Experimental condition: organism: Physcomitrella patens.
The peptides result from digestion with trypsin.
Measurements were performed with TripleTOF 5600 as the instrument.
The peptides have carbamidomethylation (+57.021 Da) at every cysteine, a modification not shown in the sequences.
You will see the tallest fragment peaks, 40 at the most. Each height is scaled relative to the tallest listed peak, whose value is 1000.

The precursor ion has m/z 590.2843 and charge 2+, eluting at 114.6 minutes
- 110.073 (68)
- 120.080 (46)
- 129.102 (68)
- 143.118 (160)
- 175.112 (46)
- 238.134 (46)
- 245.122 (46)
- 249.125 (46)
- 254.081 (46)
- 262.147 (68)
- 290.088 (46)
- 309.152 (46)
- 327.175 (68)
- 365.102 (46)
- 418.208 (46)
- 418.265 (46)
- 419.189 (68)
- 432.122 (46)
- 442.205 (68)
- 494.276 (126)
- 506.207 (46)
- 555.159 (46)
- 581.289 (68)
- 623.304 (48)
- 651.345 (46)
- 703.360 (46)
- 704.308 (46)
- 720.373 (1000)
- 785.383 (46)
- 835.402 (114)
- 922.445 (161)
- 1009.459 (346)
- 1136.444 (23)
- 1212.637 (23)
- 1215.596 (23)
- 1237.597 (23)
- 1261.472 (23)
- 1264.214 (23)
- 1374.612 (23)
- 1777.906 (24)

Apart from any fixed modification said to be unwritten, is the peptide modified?
The answer is no.

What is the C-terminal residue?
R (arginine).

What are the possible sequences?
* GLSSDPETFAR (0.99)

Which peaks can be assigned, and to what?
[(720.373, "y6"), (1009.459, "y9"), (922.445, "y8"), (143.118, "a2"), (494.276, "y4"), (835.402, "y7"), (327.175, "b4-H2O"), (442.205, "b5-H2O"), (581.289, "parent-H2O++"), (623.304, "y5"), (120.080, "imm. F"), (249.125, "internal-TF"), (418.208, "y7++"), (703.360, "y6-NH3")]

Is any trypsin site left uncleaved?
No missed sites.

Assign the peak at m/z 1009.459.
The peak at m/z 1009.459 comes from y9, that is, the last 9 residues (SSDPETFAR), charge 1+.